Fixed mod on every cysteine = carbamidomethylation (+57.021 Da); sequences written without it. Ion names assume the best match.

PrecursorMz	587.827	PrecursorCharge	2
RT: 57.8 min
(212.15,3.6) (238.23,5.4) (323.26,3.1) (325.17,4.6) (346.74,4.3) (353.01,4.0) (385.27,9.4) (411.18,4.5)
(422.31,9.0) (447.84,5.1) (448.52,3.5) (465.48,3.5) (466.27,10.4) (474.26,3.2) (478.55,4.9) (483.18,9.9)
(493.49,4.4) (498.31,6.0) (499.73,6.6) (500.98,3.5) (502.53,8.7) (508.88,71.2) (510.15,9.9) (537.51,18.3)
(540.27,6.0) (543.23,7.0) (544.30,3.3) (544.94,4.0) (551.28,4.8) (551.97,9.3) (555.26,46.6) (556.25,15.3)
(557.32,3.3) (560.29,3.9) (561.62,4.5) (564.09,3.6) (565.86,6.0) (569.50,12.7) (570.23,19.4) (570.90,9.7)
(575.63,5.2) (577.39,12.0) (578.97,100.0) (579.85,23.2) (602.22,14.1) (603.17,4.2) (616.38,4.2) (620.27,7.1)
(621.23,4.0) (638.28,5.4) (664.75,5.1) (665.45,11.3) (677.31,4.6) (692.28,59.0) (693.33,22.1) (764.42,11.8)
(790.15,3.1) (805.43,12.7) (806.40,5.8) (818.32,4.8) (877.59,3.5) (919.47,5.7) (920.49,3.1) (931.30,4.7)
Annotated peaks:
385.27	y3 +FGR[Label:13C(6)]
498.31	y4 +L
555.26	y5 +G
692.28	y6 +H
805.43	y7 +L
508.88	y9++ +PN
537.51	y10++ +G
483.18	b5
620.27	b6 +H
677.31	b7 +G
353.01	b4-NH3
466.27	b5-NH3
602.22	b6-H2O
578.97	parent-H2O++
556.25	y5 isotope
693.33	y6 isotope
806.40	y7 isotope
Ranked matches:
#1 TGPNLHGLFGR[Label:13C(6)] - 99%
PTMs: a heavy SILAC label on R11; Formula: C46[13C]6H81N17O14; Explained intensity: 58%; Backbone bonds with an ion: 7 of 10; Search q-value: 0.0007; Neutral mass: 1173.639 Da; Stretches of unproven order: P3-N4, F9-R11

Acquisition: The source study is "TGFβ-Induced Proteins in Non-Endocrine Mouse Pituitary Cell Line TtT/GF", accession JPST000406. Sampled organism(s): Mus musculus. The sample: strain: TtT/GF; material: cultured cells; silac mix: vehicle (light) and SB431542 TGFβ receptor I inhibitor (heavy); fraction: fraction 23. Digestion: trypsin. Data were collected on LTQ Orbitrap. Expect fragment mass errors of up to 0.5 m/z.